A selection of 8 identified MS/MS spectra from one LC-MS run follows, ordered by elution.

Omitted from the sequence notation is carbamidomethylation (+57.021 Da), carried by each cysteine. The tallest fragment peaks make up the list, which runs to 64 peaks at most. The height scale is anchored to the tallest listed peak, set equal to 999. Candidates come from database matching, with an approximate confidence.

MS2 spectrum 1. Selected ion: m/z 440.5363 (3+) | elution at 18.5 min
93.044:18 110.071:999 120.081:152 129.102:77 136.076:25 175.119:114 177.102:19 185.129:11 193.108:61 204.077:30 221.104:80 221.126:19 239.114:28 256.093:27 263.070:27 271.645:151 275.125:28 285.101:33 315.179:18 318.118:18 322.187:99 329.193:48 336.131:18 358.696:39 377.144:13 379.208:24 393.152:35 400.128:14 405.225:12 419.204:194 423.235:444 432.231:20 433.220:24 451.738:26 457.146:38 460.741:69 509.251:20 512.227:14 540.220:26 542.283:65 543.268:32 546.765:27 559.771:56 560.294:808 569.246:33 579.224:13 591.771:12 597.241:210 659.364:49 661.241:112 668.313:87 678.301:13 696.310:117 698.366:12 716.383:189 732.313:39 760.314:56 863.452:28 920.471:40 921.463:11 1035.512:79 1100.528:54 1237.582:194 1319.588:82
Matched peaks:
| m/z | ion |
|---|---|
| 175.119 | y(1) |
| 322.187 | y(2) |
| 423.235 | y(3) |
| 560.294 | y(4) |
| 659.364 | y(5) |
| 716.383 | y(6) |
| 358.696 | y(6)++ |
| 863.452 | y(7) |
| 432.231 | y(7)++ |
| 920.471 | y(8) |
| 460.741 | y(8)++ |
| 591.771 | y(10)++ |
| 285.101 | b(2) |
| 400.128 | b(3) |
| 457.146 | b(4) |
| 661.241 | b(6) |
| 760.314 | b(7) |
| 405.225 | y(3)-H2O |
| 542.283 | y(4)-H2O |
| 543.268 | y(4)-NH3 |
| 271.645 | y(4)-H2O++ |
| 698.366 | y(6)-H2O |
| 451.738 | y(8)-H2O++ |
| 509.251 | y(9)-H2O++ |
| 559.771 | y(10)-CH4SO++ |
| 221.104 | b(2)-CH4SO |
| 336.131 | b(3)-CH4SO |
| 393.152 | b(4)-CH4SO |
| 540.220 | b(5)-CH4SO |
| 597.241 | b(6)-CH4SO |
| 696.310 | b(7)-CH4SO |
| 732.313 | a(7) |
| 419.204 | prec-CH4SO+++ |
| 1319.588 | prec |
| 239.114 | int. HT |
| 263.070 | int. M(+15.99)D |
| 377.144 | int. DGFG |
| 110.071 | imm H |
| 120.081 | imm F |
Peptide matches:
1. HM(+15.99)DGFGVHTFR - 99%

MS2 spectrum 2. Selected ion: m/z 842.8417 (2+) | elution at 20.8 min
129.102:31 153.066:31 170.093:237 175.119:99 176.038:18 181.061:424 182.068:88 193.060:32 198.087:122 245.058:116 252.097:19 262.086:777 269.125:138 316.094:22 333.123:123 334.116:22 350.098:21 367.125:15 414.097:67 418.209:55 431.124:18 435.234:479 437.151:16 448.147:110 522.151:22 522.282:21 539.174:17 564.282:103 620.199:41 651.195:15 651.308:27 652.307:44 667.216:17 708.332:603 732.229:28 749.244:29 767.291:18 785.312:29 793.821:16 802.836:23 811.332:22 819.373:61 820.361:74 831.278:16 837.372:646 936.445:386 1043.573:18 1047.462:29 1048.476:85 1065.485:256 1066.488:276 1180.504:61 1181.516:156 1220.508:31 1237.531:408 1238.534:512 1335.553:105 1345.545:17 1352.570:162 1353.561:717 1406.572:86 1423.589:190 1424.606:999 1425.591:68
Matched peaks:
| m/z | ion |
|---|---|
| 175.119 | y(1) |
| 435.234 | y(3) |
| 564.282 | y(4) |
| 651.308 | y(5) |
| 708.332 | y(6) |
| 837.372 | y(7) |
| 936.445 | y(8) |
| 1065.485 | y(9) |
| 1180.504 | y(10) |
| 1237.531 | y(11) |
| 1352.570 | y(12) |
| 1423.589 | y(13) |
| 262.086 | b(2) |
| 333.123 | b(3) |
| 448.147 | b(4) |
| 620.199 | b(6) |
| 749.244 | b(7) |
| 418.209 | y(3)-NH3 |
| 819.373 | y(7)-H2O |
| 1047.462 | y(9)-H2O |
| 1220.508 | y(11)-NH3 |
| 1406.572 | y(13)-NH3 |
| 198.087 | b(2)-CH4SO |
| 245.058 | b(2)-NH3 |
| 269.125 | b(3)-CH4SO |
| 316.094 | b(3)-NH3 |
| 431.124 | b(4)-NH3 |
| 831.278 | b(8)-NH3 |
| 1066.488 | y(9) isotope |
| 1238.534 | y(11) isotope |
Peptide matches:
1. NM(+15.99)ADGDEVEGSEPYR - 99%

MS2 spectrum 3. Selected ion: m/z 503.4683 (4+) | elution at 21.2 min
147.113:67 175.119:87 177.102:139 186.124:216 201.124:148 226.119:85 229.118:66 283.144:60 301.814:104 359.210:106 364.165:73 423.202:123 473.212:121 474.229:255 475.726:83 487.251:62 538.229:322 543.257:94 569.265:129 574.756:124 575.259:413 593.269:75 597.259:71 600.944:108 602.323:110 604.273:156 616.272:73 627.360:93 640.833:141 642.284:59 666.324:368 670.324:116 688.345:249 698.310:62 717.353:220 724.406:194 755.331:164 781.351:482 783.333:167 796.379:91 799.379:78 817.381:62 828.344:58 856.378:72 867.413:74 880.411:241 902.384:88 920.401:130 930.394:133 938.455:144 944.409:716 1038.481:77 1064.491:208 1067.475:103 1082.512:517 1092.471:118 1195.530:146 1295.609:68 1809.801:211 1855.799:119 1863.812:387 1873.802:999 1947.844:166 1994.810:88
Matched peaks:
| m/z | ion |
|---|---|
| 175.119 | y(1) |
| 423.202 | y(3) |
| 538.229 | y(4) |
| 666.324 | y(5) |
| 781.351 | y(6) |
| 944.409 | y(7) |
| 574.756 | y(9)++ |
| 1863.812 | y(15) |
| 474.229 | y(4)-CH4SO |
| 602.323 | y(5)-CH4SO |
| 717.353 | y(6)-CH4SO |
| 880.411 | y(7)-CH4SO |
| 856.378 | b(8)-CH4SO |
Peptide matches:
1. M(+15.99)SLRDDEGFYDKDM(+15.99)TR - 99%

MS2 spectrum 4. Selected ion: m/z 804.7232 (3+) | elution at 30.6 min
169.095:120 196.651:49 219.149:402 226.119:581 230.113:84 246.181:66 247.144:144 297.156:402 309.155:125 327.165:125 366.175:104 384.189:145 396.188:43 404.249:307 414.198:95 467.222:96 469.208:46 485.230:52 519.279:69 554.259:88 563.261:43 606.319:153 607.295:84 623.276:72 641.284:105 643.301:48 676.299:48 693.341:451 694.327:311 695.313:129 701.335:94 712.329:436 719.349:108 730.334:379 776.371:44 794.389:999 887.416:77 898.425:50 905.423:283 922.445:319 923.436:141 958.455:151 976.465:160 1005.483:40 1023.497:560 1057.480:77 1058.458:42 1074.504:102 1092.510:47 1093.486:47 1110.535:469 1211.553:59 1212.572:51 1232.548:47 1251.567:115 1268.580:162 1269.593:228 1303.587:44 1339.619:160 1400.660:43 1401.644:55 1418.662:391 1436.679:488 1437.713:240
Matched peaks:
| m/z | ion |
|---|---|
| 246.181 | y(2) |
| 404.249 | y(4) |
| 519.279 | y(5) |
| 606.319 | y(6) |
| 693.341 | y(7) |
| 794.389 | y(8) |
| 922.445 | y(9) |
| 1023.497 | y(10) |
| 1110.535 | y(11) |
| 1211.553 | y(12) |
| 1268.580 | y(13) |
| 1339.619 | y(14) |
| 1436.679 | y(15) |
| 247.144 | b(2) |
| 905.423 | b(9) |
| 976.465 | b(10) |
| 776.371 | y(8)-H2O |
| 1005.483 | y(10)-H2O |
| 1092.510 | y(11)-H2O |
| 1093.486 | y(11)-NH3 |
| 1251.567 | y(13)-NH3 |
| 1418.662 | y(15)-H2O |
| 1074.504 | y(23)-H2O++ |
| 887.416 | b(9)-H2O |
| 958.455 | b(10)-H2O |
| 219.149 | a(2) |
| 226.119 | int. PQ |
| 230.113 | int. TQ |
| 297.156 | int. PQA |
| 327.165 | int. SAPA |
| 384.189 | int. PQAS |
| 414.198 | int. PAGTS |
| 1269.593 | y(13) isotope |
Peptide matches:
1. FVPQASTSSAPAGTSTQTSSDGTVK - 99%

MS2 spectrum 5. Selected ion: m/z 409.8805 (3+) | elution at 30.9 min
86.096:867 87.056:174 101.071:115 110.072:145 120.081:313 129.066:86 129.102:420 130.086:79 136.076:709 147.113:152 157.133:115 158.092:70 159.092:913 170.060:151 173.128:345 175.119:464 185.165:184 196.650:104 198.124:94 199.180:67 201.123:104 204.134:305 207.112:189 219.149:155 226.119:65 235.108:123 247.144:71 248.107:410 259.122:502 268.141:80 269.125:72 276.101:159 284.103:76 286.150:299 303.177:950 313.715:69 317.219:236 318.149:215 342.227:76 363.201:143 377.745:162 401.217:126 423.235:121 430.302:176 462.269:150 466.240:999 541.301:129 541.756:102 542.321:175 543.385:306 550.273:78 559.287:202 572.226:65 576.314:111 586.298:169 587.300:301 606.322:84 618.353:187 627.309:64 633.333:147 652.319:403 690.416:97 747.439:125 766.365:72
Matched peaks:
| m/z | ion |
|---|---|
| 175.119 | y(1) |
| 303.177 | y(2) |
| 466.240 | y(3) |
| 652.319 | y(4) |
| 766.365 | y(5) |
| 550.273 | y(8)++ |
| 363.201 | b(3) |
| 462.269 | b(4) |
| 576.314 | b(5) |
| 158.092 | y(1)-NH3 |
| 286.150 | y(2)-NH3 |
| 318.149 | y(4)-NH3++ |
| 541.756 | y(8)-NH3++ |
| 198.124 | b(2)-H2O |
| 559.287 | b(5)-NH3 |
| 207.112 | int. SF-CO |
| 219.149 | int. FV-CO |
| 235.108 | int. SF |
| 247.144 | int. FV |
| 87.056 | imm N |
| 101.071 | imm Q |
| 120.081 | imm F |
| 136.076 | imm Y |
| 159.092 | imm W |
Peptide matches:
1. KSFVNWYQR - 99%
Probable co-eluting peptide: AGM(+15.99)IILGK [z=2] - b(2) 129.066, y(1) 147.113, y(2) 204.134, b(3) 276.101, y(3) 317.219, y(4) 430.302, y(5) 543.385, y(6) 690.416, y(7) 747.439

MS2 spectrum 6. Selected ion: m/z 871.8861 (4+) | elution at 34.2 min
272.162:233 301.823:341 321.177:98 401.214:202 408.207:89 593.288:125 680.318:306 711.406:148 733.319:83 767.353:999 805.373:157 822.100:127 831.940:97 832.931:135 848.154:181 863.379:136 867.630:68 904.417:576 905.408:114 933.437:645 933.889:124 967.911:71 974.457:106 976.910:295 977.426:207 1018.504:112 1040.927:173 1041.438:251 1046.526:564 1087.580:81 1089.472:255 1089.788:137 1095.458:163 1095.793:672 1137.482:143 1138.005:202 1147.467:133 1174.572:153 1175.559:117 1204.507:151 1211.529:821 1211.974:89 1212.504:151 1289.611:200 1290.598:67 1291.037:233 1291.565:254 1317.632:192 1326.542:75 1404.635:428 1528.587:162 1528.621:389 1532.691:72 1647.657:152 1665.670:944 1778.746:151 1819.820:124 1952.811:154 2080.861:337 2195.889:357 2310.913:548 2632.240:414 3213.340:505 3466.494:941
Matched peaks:
| m/z | ion |
|---|---|
| 321.177 | y(3) |
| 408.207 | y(4) |
| 593.288 | y(6) |
| 680.318 | y(7) |
| 767.353 | y(8) |
| 904.417 | y(9) |
| 1211.529 | y(12) |
| 1326.542 | y(13) |
| 1528.621 | y(15) |
| 1665.670 | y(16) |
| 1778.746 | y(17) |
| 1952.811 | y(19) |
| 976.910 | y(19)++ |
| 2080.861 | y(21) |
| 1040.927 | y(21)++ |
| 2195.889 | y(22) |
| 2310.913 | y(23) |
| 3213.340 | y(30) |
| 1095.458 | y(31)+++ |
| 272.162 | b(3) |
| 805.373 | b(7) |
| 933.437 | b(8) |
| 1046.526 | b(9) |
| 1174.572 | b(10) |
| 1289.611 | b(11) |
| 1404.635 | b(12) |
| 1532.691 | b(14) |
| 1819.820 | b(17) |
| 1137.482 | b(21)++ |
| 1291.037 | b(24)++ |
| 1647.657 | y(16)-H2O |
| 967.911 | y(19)-H2O++ |
| 1089.472 | y(22)-H2O++ |
| 1147.467 | y(23)-NH3++ |
| 401.214 | b(4)-H2O |
| 867.630 | prec-NH3++++ |
| 1041.438 | y(21)++ isotope |
Peptide matches:
1. SLAFDRDQLQDDGASSLHSDDSGYHSSGQSSSK - 99%

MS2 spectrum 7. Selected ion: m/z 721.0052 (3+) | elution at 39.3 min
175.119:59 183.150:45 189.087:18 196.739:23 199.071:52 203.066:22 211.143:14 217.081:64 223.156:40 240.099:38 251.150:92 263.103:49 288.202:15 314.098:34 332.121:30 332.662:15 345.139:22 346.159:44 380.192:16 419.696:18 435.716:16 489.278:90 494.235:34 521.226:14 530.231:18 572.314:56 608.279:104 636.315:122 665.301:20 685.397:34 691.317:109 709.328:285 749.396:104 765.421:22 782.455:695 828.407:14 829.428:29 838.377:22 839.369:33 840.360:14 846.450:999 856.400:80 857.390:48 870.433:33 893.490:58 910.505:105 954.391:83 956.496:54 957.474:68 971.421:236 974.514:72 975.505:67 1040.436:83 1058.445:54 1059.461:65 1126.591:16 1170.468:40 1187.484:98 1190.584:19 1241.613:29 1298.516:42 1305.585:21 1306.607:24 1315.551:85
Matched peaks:
| m/z | ion |
|---|---|
| 175.119 | y(1) |
| 288.202 | y(2) |
| 489.278 | y(4) |
| 636.315 | y(5) |
| 749.396 | y(6) |
| 846.450 | y(7) |
| 974.514 | y(8) |
| 1190.584 | y(10) |
| 251.150 | b(2) |
| 380.192 | b(3) |
| 494.235 | b(4) |
| 608.279 | b(5) |
| 709.328 | b(6) |
| 856.400 | b(7) |
| 971.421 | b(8) |
| 1058.445 | b(9) |
| 1187.484 | b(10) |
| 1315.551 | b(11) |
| 572.314 | y(5)-CH4SO |
| 685.397 | y(6)-CH4SO |
| 782.455 | y(7)-CH4SO |
| 829.428 | y(7)-NH3 |
| 910.505 | y(8)-CH4SO |
| 956.496 | y(8)-H2O |
| 957.474 | y(8)-NH3 |
| 1126.591 | y(10)-CH4SO |
| 1241.613 | y(11)-CH4SO |
| 691.317 | b(6)-H2O |
| 346.159 | b(6)-H2O++ |
| 838.377 | b(7)-H2O |
| 839.369 | b(7)-NH3 |
| 419.696 | b(7)-H2O++ |
| 954.391 | b(8)-NH3 |
| 1040.436 | b(9)-H2O |
| 1170.468 | b(10)-NH3 |
| 1298.516 | b(11)-NH3 |
| 223.156 | a(2) |
| 183.150 | int. PL-CO |
| 189.087 | int. SE-CO |
| 199.071 | int. SE-H2O |
| 203.066 | int. DS |
| 211.143 | int. PL |
| 217.081 | int. SE |
| 263.103 | int. FD |
| 345.139 | int. SEQ |
Peptide matches:
1. HLENNTFDSEQPLM(+15.99)NSIR - 99%

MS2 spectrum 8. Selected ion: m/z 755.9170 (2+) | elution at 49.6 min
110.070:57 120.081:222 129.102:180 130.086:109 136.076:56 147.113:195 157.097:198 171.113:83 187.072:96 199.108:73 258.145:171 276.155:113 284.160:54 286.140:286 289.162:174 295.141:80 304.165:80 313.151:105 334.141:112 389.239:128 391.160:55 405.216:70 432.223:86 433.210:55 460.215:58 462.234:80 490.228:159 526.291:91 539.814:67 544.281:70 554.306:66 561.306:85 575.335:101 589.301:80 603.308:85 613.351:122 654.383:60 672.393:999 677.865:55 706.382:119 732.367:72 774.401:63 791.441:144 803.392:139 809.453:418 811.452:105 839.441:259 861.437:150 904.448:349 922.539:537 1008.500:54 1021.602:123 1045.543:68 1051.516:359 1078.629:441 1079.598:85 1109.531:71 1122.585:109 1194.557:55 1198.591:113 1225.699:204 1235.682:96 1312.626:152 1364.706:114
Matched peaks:
| m/z | ion |
|---|---|
| 147.113 | y(1) |
| 276.155 | y(2) |
| 389.239 | y(3) |
| 575.335 | y(5) |
| 672.393 | y(6) |
| 809.453 | y(7) |
| 922.539 | y(8) |
| 1021.602 | y(9) |
| 1078.629 | y(10) |
| 539.814 | y(10)++ |
| 1225.699 | y(11) |
| 613.351 | y(11)++ |
| 677.865 | y(12)++ |
| 706.382 | y(13)++ |
| 157.097 | b(2) |
| 286.140 | b(3) |
| 433.210 | b(4) |
| 490.228 | b(5) |
| 589.301 | b(6) |
| 839.441 | b(8) |
| 1122.585 | b(11) |
| 1235.682 | b(12) |
| 1364.706 | b(13) |
| 130.086 | y(1)-NH3 |
| 654.383 | y(6)-H2O |
| 791.441 | y(7)-H2O |
| 129.102 | a(2) |
| 258.145 | a(3) |
| 405.216 | a(4) |
| 462.234 | a(5) |
| 561.306 | a(6) |
| 187.072 | int. GE |
| 284.160 | int. PSV |
| 304.165 | int. FGV |
| 334.141 | int. GEF |
| 391.160 | int. GEFG |
| 526.291 | int. PSVLE |
| 110.070 | imm H |
| 120.081 | imm F |
Peptide matches:
1. VGEFGVLHPSVLEK - 99%

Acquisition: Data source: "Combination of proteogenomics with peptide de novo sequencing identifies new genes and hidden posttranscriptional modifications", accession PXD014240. The sample derives from Sordaria macrospora. Proteogenomics study refining the genome annotation of the model fungus Sordaria macrospora by combining database searches, six-frame translation and de novo peptide sequencing. Wild-type mycelium was grown in different media (BMM, CM, SWG) and for different times (2 to 7 days) to cover developmental and physiological states, including detection of A-to-I RNA editing events. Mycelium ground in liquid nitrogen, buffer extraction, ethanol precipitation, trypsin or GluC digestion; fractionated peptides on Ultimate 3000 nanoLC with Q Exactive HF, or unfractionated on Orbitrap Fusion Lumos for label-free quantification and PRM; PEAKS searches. The enzyme used for digestion was trypsin.